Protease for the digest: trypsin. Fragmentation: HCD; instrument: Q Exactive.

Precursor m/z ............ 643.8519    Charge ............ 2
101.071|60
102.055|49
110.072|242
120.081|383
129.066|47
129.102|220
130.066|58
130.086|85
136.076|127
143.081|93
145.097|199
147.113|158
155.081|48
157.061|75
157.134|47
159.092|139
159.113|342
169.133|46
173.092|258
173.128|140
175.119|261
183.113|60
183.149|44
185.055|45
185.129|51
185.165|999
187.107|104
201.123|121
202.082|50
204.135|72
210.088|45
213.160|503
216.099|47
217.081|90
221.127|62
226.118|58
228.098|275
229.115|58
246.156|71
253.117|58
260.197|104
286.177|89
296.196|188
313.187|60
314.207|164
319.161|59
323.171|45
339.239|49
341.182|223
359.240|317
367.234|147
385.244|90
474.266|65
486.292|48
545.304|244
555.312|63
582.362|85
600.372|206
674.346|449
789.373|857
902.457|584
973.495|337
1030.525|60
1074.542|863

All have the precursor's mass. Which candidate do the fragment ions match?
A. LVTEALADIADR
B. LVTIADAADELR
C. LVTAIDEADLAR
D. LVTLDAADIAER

Candidate C, LVTAIDEADLAR.

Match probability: 99%
Peak identities:
185.165: a2
1074.542: y10
789.373: y7
902.457: y8
213.160: b2
674.346: y6
973.495: y9
359.240: y3
175.119: y1
173.092: int TA
545.304: y5
145.097: int TA-CO
296.196: b3-H2O
314.207: b3
367.234: b4-H2O
173.128: int VT-CO
201.123: int VT
385.244: b4
286.177: int TAI
246.156: y2
474.266: y4
183.113: int VT-H2O
185.129: int AI
102.055: imm. E
155.081: int TA-H2O
157.134: int AI-CO